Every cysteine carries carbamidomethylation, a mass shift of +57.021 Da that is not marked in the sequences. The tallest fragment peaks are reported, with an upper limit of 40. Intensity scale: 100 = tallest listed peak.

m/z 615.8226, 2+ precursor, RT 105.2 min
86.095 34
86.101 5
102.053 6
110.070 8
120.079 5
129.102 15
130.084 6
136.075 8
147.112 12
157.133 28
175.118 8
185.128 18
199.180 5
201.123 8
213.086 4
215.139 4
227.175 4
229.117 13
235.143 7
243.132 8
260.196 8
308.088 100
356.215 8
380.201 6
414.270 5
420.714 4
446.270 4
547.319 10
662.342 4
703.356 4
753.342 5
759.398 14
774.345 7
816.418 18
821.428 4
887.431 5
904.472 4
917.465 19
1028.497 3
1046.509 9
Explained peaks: y1 +R (175.118), y4 +TVA (446.270), y5 +T (547.319), y6 +D (662.342), y7 +P (759.398), y7^2 (380.201), y8 +G (816.418), y9 +T (917.465), y10 +E (1046.509), b2 +AL (185.128), y10-H2O (1028.497), a2 (157.133), L/I immonium (86.095), E immonium (102.053)
Rank 1: ALETGPDTTVAR [99%]
Modifications: none
Precursor mass error: +4.4 ppm
Bonds covered: 8 of 11
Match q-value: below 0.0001
Source protein: Cytochrome c oxidase assembly factor 7 (coa7, Q5TYQ3)
Residues: 123-134
Species: Danio rerio

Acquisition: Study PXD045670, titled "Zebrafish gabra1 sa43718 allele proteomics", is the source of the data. Origin (species): Danio rerio. Sample conditions: material: whole brain homogenate. Digestion of the proteins employed trypsin. The instrument used was Q Exactive.